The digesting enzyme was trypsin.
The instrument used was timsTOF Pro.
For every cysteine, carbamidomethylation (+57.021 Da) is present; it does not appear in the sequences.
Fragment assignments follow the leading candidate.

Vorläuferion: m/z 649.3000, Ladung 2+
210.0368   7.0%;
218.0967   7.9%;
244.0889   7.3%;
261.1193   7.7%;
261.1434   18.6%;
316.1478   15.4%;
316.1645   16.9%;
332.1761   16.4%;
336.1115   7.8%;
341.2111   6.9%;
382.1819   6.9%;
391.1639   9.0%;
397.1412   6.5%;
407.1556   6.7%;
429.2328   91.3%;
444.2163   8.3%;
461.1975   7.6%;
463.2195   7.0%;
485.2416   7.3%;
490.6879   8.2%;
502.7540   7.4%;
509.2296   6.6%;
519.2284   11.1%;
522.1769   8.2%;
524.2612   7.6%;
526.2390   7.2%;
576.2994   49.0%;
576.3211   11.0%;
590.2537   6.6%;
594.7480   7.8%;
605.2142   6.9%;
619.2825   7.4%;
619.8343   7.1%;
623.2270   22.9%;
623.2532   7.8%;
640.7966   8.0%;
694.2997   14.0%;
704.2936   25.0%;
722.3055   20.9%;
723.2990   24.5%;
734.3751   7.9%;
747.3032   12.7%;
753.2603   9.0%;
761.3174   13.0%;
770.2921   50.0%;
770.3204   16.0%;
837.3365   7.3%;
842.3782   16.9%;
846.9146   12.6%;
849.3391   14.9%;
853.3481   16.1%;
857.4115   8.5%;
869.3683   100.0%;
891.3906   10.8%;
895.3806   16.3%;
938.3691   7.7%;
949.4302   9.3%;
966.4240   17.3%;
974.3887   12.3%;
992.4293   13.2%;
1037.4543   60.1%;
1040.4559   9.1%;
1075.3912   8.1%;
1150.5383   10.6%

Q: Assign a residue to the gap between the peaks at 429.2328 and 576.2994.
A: Measured gap 147.0666 versus residue mass 147.0684: a match to phenylalanine (F).

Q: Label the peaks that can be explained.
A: 261.1434 y2, 316.1478 b3, 316.1645 internal FPA, 332.1761 y3, 407.1556 internal YDQ, 429.2328 y4, 461.1975 b4-H2O, 576.2994 y5, 640.7966 prec-NH3++, 694.2997 a6, 704.2936 b6-H2O, 722.3055 b6, 869.3683 b7, 966.4240 b8, 1037.4543 b9, 1150.5383 b10

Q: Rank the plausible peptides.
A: VTDYDQFPALE (near certain, 99%)

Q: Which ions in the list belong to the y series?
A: y2, y3, y4 and y5.

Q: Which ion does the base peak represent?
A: m/z 869.3683 is due to b7, that is, the first 7 residues (VTDYDQF), charge 1+.

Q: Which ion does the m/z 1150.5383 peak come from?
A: At m/z 1150.5383: b10, corresponding to the first 10 residues (VTDYDQFPAL), charge 1+.

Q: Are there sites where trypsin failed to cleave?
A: None.